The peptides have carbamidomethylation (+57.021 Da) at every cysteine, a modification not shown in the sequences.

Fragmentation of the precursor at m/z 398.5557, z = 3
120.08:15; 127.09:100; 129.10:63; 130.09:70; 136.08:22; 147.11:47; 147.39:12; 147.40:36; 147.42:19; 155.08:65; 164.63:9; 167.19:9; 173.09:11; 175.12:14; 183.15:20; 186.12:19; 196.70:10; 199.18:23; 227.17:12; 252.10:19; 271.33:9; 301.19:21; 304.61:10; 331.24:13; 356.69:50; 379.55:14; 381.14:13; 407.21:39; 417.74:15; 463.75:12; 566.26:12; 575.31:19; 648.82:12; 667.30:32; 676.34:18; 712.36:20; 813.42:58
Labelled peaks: y1 +K (147.11), y3 +AL (331.24), y5 +EN[Deamidated] (575.31), y6 +H (712.36), y6 2+ (356.69), y7 +T (813.42), y7 2+ (407.21), y8 2+ +L (463.75), y10 3+ +PL (379.55), b2 +GP (155.08), y1-H2O (129.10), y1-NH3 (130.09), a2 (127.09), int(LL-CO) (199.18), int(LL) (227.17)
Best match: GPLLTHEN[Deamidated]ALK
How sure: 98%
Molecular formula: C53H88N14O17 | Monoisotopic mass: 1192.6452 Da | Matched intensity: 63% | Bond coverage: 8 of 10 | Protein: Uncharacterized protein C05D11.1-like (LOC113501061, A0A7E5WAX2) | Residues: 284-294 | Species: Trichoplusia ni | Precursor neutral mass: 1192.645 Da | Stretches of unproven order: E7-N8, A9-L10

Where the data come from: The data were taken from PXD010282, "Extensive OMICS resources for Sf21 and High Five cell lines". The study covers Spodoptera frugiperda and Trichoplusia ni. Sample details: strain: High Five; material: cells; extract: tryptic peptides, high pH reversed-phase prefractionated; method: MaxQuant Andromeda peak list, HCD FTMS. Digestion of the proteins employed trypsin. Fragment m/z values are singly charged equivalents where a charge could be assigned, and as recorded otherwise.